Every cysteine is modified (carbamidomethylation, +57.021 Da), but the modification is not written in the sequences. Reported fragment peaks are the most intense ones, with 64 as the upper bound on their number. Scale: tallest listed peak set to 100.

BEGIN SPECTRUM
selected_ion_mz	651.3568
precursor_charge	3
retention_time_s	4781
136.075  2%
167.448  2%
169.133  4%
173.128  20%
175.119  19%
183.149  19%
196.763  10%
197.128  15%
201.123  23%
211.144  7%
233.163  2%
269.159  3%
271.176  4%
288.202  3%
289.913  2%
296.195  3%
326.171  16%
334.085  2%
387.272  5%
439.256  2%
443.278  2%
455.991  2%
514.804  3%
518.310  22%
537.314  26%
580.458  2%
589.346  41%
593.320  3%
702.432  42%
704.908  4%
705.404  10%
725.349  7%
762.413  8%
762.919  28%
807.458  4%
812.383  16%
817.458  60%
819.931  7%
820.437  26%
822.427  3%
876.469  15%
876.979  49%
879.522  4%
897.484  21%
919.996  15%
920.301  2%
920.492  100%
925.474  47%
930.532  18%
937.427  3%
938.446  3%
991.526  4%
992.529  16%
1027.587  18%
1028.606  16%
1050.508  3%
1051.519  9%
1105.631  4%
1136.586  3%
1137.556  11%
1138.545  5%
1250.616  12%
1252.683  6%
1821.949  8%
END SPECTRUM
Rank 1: ISLDDRGPAPLDLAMVIR [99%]
Formula: C85H146N24O26S | Cleavages seen: 15 of 17 | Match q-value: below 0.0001 | Organism: Sordaria macrospora
Fragment ions:
mz,ion
175.119,y1
288.202,y2
387.272,y3
518.310,y4
589.346,y5
702.432,y6
817.458,y7
930.532,y8
1027.587,y9
1252.683,y12
704.908,y13^2+
762.413,y14^2+
819.931,y15^2+
876.469,y16^2+
919.996,y17^2+
201.123,b2
925.474,b9
1250.616,b12
271.176,y2-NH3
1821.949,y17-NH3
296.195,b3-H2O
173.128,a2
183.149,int. PL-CO
211.144,int. PL
326.171,int. PLD
439.256,int. PLDL

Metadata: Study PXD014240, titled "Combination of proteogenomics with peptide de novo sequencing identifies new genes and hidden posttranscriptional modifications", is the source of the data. Species of origin: Sordaria macrospora. Recorded for this sample: strain: R19027 (wild type); genotype: wild type; genome: PRJNA391581; material: mycelium; time: 7 days; medium: BMM liquid medium; method: trypsin digestion, pH 8. Proteolytic enzyme: trypsin.